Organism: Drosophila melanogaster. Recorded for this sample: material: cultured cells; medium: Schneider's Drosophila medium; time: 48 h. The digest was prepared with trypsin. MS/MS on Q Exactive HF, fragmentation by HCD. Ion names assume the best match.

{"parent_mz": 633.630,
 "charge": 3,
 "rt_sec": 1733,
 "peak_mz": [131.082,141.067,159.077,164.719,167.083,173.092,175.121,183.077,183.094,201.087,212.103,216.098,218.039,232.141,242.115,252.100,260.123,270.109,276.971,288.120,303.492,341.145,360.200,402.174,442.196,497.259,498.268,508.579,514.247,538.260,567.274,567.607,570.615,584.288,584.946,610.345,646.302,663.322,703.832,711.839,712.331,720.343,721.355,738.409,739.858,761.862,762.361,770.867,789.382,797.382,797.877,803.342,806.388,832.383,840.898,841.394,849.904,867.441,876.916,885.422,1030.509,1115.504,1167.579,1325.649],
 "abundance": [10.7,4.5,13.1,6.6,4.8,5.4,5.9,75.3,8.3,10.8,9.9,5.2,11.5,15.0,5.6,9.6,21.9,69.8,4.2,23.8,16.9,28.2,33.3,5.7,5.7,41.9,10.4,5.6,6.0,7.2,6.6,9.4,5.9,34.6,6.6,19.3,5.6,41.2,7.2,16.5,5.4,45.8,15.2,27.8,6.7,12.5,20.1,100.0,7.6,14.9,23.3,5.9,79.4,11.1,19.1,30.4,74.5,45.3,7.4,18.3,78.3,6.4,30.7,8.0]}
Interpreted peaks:
y(1) +R	175.12
y(2) +G	232.14
y(3) +Q	360.20
y(4) +H	497.26
y(5) +L	610.35
y(6) +Q	738.41
y(7) +E	867.44
y(8) +Y	1030.51
y(9) +H	1167.58
y(9)^2	584.29
y(11) +GT	1325.65
y(11)^2	663.32
y(12)^2 +N	720.34
y(13)^2 +T	770.87
y(14)^2 +A	806.39
y(15)^2 +S	849.90
y(16)^2 +A	885.42
b(2) +(+42.01)-SA	201.09
b(3) +S	288.12
y(12)-NH3^2	711.84
y(13)-H2O^2	761.86
y(13)-NH3^2	762.36
y(14)-H2O^2	797.38
y(14)-NH3^2	797.88
y(15)-H2O^2	840.90
y(15)-NH3^2	841.39
y(16)-NH3^2	876.92
b(2)-H2O	183.08
b(3)-H2O	270.11
b(4)-H2O	341.15
b(5)-H2O	442.20
a(2)	173.09
a(3)	260.12
internal AS-CO	131.08
internal AS-H2O	141.07
internal AS	159.08
internal TN	216.10
Peptide matches:
1. (+42.01)-SASATNGTHYEQLHQGR	firm
Explained intensity: 84%; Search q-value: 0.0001